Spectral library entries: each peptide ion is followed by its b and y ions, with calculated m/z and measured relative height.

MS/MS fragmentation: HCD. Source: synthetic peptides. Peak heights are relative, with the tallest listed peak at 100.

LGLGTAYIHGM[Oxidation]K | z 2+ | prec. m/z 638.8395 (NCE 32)
147.113(12) <y1>
171.113(48) <b2>
284.197(12) <b3>
294.148(9) <y2>
341.218(8) <b4>
351.170(44) <y3>
382.692(4) <y6^2>
418.210(6) <y7^2>
442.266(3) <b5>
468.734(12) <y8^2>
488.229(81) <y4>
497.245(37) <y9^2>
553.787(28) <y10^2>
582.298(40) <y11^2>
601.313(35) <y5>
676.366(5) <b7>
764.376(50) <y6>
789.451(2) <b8>
835.413(56) <y7>
926.509(7) <b9>
936.461(33) <y8>
983.531(2) <b10>
993.482(100) <y9>
1106.566(9) <y10>
1163.588(20) <y11>

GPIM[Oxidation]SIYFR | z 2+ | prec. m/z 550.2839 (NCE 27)
155.081(75) <b2>
175.119(12) <y1>
268.166(30) <b3>
322.187(16) <y2>
415.201(26) <b4>
416.705(5) <y6^2>
473.247(11) <y7^2>
485.251(41) <y3>
502.233(5) <b5>
521.773(56) <y8^2>
598.335(23) <y4>
615.317(5) <b6>
685.367(91) <y5>
778.380(2) <b7>
832.402(100) <y6>
925.449(2) <b8>
945.486(38) <y7>

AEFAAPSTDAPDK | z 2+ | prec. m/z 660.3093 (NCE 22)
147.113(1) <y1>
201.087(16) <b2>
262.140(1) <y2>
348.155(20) <b3>
359.193(6) <y3>
415.698(4) <y8^2>
419.193(24) <b4>
430.230(3) <y4>
451.217(4) <y9^2>
486.735(1) <y10^2>
490.230(43) <b5>
545.257(1) <y5>
560.269(26) <y11^2>
587.282(1) <b6>
624.791(1) <y12^2>
646.304(1) <y6>
674.314(1) <b7>
733.336(2) <y7>
775.362(1) <b8>
830.389(100) <y8>
890.389(1) <b9>
901.426(25) <y9>
961.426(2) <b10>
972.463(14) <y10>
1119.532(9) <y11>
1173.506(1) <b12>

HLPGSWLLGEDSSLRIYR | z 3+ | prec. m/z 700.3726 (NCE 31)
175.119(4) <y1>
251.150(38) <b2>
338.182(1) <y2>
447.761(2) <y7^2>
451.266(1) <y3>
505.275(1) <y8^2>
598.307(2) <y10^2>
654.849(1) <y11^2>
711.391(1) <y12^2>
804.431(2) <y13^2>
847.947(1) <y14^2>
876.457(4) <y15^2>
894.516(4) <y7>
924.984(100) <y16^2>
981.526(3) <y17^2>
1195.607(1) <y10>

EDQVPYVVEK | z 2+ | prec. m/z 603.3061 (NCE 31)
147.113(3) <y1>
245.077(3) <b2>
276.155(4) <y2>
367.708(8) <y6^2>
373.135(24) <b3>
375.224(14) <y3>
417.242(1) <y7^2>
472.204(3) <b4>
474.292(7) <y4>
637.356(5) <y5>
732.320(1) <b6>
734.408(100) <y6>
831.388(1) <b7>
833.477(11) <y7>
961.535(2) <y8>
1076.562(1) <y9>